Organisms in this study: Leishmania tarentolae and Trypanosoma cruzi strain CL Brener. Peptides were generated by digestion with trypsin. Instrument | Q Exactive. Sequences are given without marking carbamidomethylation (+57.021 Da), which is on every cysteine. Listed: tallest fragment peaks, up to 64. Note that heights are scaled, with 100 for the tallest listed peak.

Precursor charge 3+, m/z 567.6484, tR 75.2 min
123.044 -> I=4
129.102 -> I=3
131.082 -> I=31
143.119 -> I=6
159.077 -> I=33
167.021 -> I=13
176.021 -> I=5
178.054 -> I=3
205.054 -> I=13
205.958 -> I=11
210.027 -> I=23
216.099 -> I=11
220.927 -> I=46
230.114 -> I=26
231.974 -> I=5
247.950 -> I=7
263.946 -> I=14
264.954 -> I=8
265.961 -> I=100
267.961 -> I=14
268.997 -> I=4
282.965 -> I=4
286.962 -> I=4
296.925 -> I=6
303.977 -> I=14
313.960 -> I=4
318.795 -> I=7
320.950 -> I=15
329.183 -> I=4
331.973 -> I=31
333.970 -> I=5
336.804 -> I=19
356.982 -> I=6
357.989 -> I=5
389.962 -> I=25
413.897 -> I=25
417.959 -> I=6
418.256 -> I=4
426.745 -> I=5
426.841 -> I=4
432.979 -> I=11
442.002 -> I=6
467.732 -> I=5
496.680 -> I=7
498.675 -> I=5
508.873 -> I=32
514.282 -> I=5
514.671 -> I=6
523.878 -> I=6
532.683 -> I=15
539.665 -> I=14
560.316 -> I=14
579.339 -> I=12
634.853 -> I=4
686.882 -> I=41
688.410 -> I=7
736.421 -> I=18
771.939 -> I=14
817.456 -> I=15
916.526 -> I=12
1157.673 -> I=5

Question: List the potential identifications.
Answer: SAAVSQLQVEKGLSAGR
Confidence in the match: very high

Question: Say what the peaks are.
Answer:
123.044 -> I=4 [?]
129.102 -> I=3 [?]
131.082 -> I=31 [a2]
143.119 -> I=6 [?]
159.077 -> I=33 [b2]
167.021 -> I=13 [?]
176.021 -> I=5 [?]
178.054 -> I=3 [?]
205.054 -> I=13 [?]
205.958 -> I=11 [?]
210.027 -> I=23 [?]
216.099 -> I=11 [internal SAG]
220.927 -> I=46 [?]
230.114 -> I=26 [b3]
231.974 -> I=5 [?]
247.950 -> I=7 [?]
263.946 -> I=14 [?]
264.954 -> I=8 [?]
265.961 -> I=100 [?]
267.961 -> I=14 [?]
268.997 -> I=4 [?]
282.965 -> I=4 [?]
286.962 -> I=4 [?]
296.925 -> I=6 [?]
303.977 -> I=14 [?]
313.960 -> I=4 [?]
318.795 -> I=7 [?]
320.950 -> I=15 [?]
329.183 -> I=4 [b4]
331.973 -> I=31 [?]
333.970 -> I=5 [?]
336.804 -> I=19 [?]
356.982 -> I=6 [?]
357.989 -> I=5 [?]
389.962 -> I=25 [?]
413.897 -> I=25 [?]
417.959 -> I=6 [?]
418.256 -> I=4 [?]
426.745 -> I=5 [?]
426.841 -> I=4 [?]
432.979 -> I=11 [?]
442.002 -> I=6 [?]
467.732 -> I=5 [?]
496.680 -> I=7 [?]
498.675 -> I=5 [?]
508.873 -> I=32 [?]
514.282 -> I=5 [y10-NH3^2]
514.671 -> I=6 [?]
523.878 -> I=6 [?]
532.683 -> I=15 [?]
539.665 -> I=14 [?]
560.316 -> I=14 [y6]
579.339 -> I=12 [y11^2]
634.853 -> I=4 [y12-NH3^2]
686.882 -> I=41 [y13^2]
688.410 -> I=7 [y7]
736.421 -> I=18 [y14^2]
771.939 -> I=14 [y15^2]
817.456 -> I=15 [y8]
916.526 -> I=12 [y9]
1157.673 -> I=5 [y11]

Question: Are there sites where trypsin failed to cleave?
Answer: The chain stayed uncut after K11, which makes 1.

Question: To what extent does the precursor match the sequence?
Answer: By calculation the m/z is 567.6478, which means an error of +1.0 ppm.